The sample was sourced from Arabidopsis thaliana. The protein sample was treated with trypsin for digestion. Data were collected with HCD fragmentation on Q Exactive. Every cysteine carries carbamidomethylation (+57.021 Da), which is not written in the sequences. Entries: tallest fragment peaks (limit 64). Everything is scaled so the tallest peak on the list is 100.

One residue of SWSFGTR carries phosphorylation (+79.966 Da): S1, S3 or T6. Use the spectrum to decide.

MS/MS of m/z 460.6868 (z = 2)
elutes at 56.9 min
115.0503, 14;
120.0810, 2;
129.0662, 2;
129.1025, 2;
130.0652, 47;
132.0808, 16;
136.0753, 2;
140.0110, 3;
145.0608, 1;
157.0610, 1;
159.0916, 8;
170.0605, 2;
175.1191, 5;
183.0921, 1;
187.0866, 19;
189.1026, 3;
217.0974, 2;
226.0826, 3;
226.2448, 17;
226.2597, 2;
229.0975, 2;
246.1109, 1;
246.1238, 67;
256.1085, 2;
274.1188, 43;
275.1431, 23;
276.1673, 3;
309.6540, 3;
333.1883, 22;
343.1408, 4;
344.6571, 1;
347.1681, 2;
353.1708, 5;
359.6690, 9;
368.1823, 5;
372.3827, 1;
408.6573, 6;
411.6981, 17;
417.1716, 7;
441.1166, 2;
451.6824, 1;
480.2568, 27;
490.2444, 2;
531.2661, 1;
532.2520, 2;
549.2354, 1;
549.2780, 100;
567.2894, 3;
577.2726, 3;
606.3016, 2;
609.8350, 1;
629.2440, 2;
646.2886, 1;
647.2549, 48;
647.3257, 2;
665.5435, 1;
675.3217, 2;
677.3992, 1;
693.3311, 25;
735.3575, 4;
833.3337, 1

The residue carrying it is S3: SWS[Phospho]FGTR. Fits S3, not S1: b2 at 274.1188, y6 2+ at 417.1716 and y5 at 647.2549. With the modification on S3 there is a fit to y2 at 276.1673, y3 at 333.1883 and y4 at 480.2568; with it on T6 there is not.

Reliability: 99%
Annotation:
F immonium 120.0810
W immonium 159.0916
y1 175.1191
a2 246.1238
b2-H2O 256.1085
b2 274.1188
y5-H3PO4 2+ 275.1431
y2 276.1673
y3 333.1883
b3-H3PO4 343.1408
y6-H3PO4 2+ 368.1823
y6-NH3 2+ 408.6573
parent-H3PO4 2+ 411.6981
y6 2+ 417.1716
b3 441.1166
parent-H2O 2+ 451.6824
y4 480.2568
y5-H3PO4 549.2780
y5-H2O 629.2440
y5 647.2549
y6-H3PO4 735.3575
y6 833.3337